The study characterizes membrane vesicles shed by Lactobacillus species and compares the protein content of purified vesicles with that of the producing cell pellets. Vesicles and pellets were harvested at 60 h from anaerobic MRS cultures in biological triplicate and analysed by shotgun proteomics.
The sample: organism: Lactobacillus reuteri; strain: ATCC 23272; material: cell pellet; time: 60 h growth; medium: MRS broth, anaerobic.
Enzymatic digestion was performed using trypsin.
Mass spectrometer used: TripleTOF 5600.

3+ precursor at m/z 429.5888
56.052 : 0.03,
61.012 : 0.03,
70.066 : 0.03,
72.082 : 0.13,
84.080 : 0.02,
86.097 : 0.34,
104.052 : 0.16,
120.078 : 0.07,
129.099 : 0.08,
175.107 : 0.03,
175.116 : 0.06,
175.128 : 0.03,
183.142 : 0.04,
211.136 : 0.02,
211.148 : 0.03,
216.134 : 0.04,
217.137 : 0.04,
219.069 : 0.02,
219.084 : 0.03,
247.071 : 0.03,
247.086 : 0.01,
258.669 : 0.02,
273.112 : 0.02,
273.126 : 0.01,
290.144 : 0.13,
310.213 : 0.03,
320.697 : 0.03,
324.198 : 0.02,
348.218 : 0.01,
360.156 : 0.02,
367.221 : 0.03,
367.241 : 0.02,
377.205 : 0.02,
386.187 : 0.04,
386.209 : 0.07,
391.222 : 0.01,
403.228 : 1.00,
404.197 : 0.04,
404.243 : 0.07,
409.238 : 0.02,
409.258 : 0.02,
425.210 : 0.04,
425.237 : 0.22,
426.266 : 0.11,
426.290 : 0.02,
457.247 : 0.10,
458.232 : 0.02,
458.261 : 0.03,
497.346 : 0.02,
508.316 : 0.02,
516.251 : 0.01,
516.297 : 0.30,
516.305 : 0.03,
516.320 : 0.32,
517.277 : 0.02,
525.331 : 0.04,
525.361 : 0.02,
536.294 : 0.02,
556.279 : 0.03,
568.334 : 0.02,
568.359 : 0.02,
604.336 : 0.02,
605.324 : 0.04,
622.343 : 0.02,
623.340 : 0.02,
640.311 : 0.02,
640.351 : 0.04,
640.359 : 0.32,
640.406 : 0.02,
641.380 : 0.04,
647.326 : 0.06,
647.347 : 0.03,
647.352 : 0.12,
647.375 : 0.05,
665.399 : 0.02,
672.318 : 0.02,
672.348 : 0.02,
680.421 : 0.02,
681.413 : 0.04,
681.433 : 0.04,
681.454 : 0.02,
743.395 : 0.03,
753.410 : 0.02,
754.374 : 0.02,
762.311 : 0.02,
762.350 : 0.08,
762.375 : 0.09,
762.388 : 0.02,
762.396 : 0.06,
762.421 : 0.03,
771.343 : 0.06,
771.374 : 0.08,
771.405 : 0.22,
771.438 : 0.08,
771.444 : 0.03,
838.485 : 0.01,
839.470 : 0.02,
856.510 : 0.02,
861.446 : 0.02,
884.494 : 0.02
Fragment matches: none
Peptide call: unassigned
Observed mass: 1285.745 Da